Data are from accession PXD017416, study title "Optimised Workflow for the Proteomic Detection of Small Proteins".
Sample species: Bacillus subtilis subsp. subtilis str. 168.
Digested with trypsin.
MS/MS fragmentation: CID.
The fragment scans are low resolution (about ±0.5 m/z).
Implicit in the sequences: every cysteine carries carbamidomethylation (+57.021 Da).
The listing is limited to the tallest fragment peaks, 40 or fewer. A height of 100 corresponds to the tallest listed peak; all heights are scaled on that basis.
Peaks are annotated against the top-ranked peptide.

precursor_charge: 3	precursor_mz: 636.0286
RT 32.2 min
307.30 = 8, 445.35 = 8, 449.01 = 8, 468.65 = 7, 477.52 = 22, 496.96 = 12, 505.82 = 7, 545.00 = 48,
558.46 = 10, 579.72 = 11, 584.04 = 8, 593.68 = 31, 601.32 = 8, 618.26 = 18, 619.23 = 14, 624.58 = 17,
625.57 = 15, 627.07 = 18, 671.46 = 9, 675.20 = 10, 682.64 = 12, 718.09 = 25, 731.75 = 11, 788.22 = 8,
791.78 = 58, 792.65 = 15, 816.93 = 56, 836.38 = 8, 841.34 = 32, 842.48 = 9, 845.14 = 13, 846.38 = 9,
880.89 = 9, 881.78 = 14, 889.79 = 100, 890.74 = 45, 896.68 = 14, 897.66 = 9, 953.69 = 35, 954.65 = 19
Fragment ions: b3-18 307.30, y4 445.35, y8(2+) 449.01, y9(2+) or b8(2+) 477.52, b9-18(2+) 496.96, b9(2+) 505.82, y5 558.46, y16(3+) 593.68, y6 671.46, b12(2+) 675.20, y12(2+) 682.64, y13(2+) 718.09, b13(2+) 731.75, b14(2+) 788.22, y14(2+) 791.78, y15(2+) 841.34, b15(2+) 845.14, b16(2+) 880.89, y16(2+) 889.79, y8 896.68, y8 13C 897.66, y9 or b8 953.69
Top hit: KPVFAICHGPQLLINAK 99%
Formula: C88H144N24O21S
Monoisotopic mass: 1905.0659 Da
Source protein: General stress protein 18 (yfkM, P80876)
Position in protein: 98-114
Taxon: Bacillus subtilis
Precursor neutral mass: 1905.064 Da
Order taken from the database: I6-G9, P10-Q11